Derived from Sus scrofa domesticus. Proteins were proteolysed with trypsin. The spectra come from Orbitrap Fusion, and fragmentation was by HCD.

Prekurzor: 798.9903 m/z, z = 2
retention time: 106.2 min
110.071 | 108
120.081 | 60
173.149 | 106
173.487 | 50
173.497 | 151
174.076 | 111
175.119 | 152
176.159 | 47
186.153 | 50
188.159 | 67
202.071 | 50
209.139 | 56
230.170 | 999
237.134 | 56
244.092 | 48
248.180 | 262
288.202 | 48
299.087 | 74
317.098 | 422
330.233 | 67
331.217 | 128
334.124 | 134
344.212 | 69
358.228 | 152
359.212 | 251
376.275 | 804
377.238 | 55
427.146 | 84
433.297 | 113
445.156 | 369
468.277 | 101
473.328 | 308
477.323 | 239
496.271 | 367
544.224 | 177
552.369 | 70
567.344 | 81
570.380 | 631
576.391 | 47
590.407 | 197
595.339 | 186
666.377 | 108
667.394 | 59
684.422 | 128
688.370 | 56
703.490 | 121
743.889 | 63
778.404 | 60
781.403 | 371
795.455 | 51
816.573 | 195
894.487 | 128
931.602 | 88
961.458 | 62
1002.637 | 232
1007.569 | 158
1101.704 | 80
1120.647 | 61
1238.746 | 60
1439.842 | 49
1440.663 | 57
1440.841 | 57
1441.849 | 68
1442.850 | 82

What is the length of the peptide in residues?
A total of 10 residues.

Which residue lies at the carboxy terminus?
It is lysine (K).

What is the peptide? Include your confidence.
[TMT6plex]-EHVADLLLTK[TMT6plex] - 99%

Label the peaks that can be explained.
y1 376.275 | y2 477.323 | y3 590.407 | y4 703.490 | y5 816.573 | y6 931.602 | y7 1002.637 | y8 1101.704 | b1 359.212 | b2 496.271 | b3 595.339 | b4 666.377 | b5 781.403 | b6 894.487 | b7 1007.569 | b8 1120.647 | a1 331.217 | a2 468.277 | a3 567.344 | HV-CO internal 209.139 | HV internal 237.134 | imm(H) 110.071 | intact tag 230.170

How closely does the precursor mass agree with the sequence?
Error +0.5 ppm vs. calculated m/z 798.9899.